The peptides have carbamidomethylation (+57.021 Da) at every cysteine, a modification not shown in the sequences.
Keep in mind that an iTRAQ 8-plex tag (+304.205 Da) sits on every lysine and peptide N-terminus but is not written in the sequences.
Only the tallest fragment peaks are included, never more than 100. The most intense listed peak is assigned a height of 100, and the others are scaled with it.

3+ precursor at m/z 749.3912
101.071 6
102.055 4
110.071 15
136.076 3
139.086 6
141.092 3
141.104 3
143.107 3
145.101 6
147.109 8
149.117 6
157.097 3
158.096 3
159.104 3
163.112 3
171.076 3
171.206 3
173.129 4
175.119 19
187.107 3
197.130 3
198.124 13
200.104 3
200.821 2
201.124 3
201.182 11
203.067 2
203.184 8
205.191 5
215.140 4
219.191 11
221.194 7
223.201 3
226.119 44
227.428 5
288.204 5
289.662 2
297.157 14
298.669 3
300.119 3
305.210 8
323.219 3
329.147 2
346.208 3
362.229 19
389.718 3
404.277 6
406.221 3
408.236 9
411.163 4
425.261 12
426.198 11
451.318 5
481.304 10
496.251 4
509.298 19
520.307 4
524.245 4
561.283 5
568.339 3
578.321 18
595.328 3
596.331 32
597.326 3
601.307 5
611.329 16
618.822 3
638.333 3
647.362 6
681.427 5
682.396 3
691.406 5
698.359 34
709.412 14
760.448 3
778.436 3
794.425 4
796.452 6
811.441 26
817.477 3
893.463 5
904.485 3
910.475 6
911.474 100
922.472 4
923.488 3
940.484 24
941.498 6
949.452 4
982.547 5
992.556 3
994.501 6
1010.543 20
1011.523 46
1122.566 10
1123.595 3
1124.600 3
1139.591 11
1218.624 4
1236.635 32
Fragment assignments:
| m/z | ion |
|---|---|
| 175.12 | y1 +R |
| 288.20 | y2 +L |
| 425.26 | y3 +H |
| 611.33 | y5 +GE |
| 698.36 | y6 +S |
| 811.44 | y7 +I |
| 406.22 | y7^2 |
| 940.48 | y8 +E |
| 1011.52 | y9 +A |
| 1139.59 | y10 +Q |
| 1236.64 | y11 +P |
| 618.82 | y11^2 |
| 362.23 | b1 +G |
| 509.30 | b2 +F |
| 596.33 | b3 +S |
| 709.41 | b4 +L |
| 796.45 | b5 +S |
| 911.47 | b6 +D |
| 1010.54 | b7 +V |
| 408.24 | y3-NH3 |
| 297.16 | y5-H2O^2 |
| 794.43 | y7-NH3 |
| 922.47 | y8-H2O |
| 994.50 | y9-NH3 |
| 1122.57 | y10-NH3 |
| 561.28 | y10-H2O^2 |
| 578.32 | b3-H2O |
| 691.41 | b4-H2O |
| 778.44 | b5-H2O |
| 893.46 | b6-H2O |
| 1218.62 | b9-NH3 |
| 481.30 | a2 |
| 568.34 | a3 |
| 681.43 | a4 |
| 982.55 | a7 |
| 1123.60 | prec^2 |
| 173.13 | int SL-CO |
| 197.13 | int VP |
| 198.12 | int PQ-CO |
| 200.10 | int QA |
| 201.12 | int SL |
| 203.07 | int SD |
| 226.12 | int PQ |
| 329.15 | int QAE |
| 411.16 | int SGEH |
| 426.20 | int PQAE |
| 101.07 | imm Q |
| 102.06 | imm E |
| 110.07 | imm H |
| 305.21 | cleaved tag |
ID: GFSLSDVPQAEISGEHLR (confident)
Monoisotopic mass: 2245.1646 Da; Error: -5.7 ppm; Explained intensity: 76%; Bonds covered: 16 of 17; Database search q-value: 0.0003

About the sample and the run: The sample originates from Capra hircus. Experimental condition: strain: Anhui white goat; material: ovary; itraq mix: prepubertal and pubertal ovaries. Peptides were generated by digestion with trypsin. These spectra were measured on Q Exactive HF.